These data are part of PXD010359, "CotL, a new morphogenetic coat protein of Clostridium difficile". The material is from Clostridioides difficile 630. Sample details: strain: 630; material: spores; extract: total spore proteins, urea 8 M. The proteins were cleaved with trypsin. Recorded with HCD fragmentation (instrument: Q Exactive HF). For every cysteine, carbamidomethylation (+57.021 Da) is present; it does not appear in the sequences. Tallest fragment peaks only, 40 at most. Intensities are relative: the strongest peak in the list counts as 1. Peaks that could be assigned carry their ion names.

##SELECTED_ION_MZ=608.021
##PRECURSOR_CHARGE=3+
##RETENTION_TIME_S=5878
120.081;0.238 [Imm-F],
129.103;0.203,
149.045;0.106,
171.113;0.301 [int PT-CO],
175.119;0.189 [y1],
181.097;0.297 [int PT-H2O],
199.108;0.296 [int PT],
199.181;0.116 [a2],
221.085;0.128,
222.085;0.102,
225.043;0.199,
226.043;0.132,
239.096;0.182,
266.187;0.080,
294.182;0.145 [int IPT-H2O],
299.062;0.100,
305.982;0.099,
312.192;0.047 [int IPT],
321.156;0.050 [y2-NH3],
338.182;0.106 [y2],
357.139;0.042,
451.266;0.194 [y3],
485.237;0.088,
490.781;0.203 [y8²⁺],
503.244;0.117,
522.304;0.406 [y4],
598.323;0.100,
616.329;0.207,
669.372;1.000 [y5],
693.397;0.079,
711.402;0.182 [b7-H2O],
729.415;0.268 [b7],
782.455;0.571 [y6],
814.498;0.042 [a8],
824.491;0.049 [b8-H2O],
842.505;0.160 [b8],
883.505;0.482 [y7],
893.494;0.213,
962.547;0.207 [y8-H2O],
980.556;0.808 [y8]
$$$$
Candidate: LLKDATSIPTIFALYR, 99%
PTMs: none
Calculated mass: 1821.0400 Da
Explained intensity: 74%
Cleavages seen: 9 of 15
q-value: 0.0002
Source protein: Oxidative stress glutamate synthase (CD630_08280, Q18A21)
Organism: Clostridioides difficile
Residues whose order the peaks leave open: L1-S7